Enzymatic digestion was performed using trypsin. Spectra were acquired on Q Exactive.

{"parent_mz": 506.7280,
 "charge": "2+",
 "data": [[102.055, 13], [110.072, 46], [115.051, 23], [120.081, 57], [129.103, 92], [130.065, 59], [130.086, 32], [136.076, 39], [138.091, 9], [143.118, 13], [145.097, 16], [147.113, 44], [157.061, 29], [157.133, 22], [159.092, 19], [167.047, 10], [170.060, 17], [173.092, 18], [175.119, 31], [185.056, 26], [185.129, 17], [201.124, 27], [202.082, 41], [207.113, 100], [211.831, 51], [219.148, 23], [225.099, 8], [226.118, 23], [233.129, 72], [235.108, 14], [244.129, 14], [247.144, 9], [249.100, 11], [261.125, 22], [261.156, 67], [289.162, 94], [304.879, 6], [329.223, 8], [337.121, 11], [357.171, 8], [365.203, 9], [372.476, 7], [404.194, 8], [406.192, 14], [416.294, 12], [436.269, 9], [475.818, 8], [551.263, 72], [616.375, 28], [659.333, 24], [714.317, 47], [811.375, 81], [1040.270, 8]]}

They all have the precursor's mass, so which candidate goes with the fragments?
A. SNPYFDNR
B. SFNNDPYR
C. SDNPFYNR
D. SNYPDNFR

Answer A: SNPYFDNR. For the b and y ions, the match counts are 8 for A, 2 for B, 2 for C and 5 for D.

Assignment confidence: 99%
Annotated peaks:
120.081: immonium F
136.076: immonium Y
175.119: y1
185.056: b2-NH3
202.082: b2
289.162: y2
404.194: y3
406.192: y6(2+)
551.263: y4
714.317: y5
811.375: y6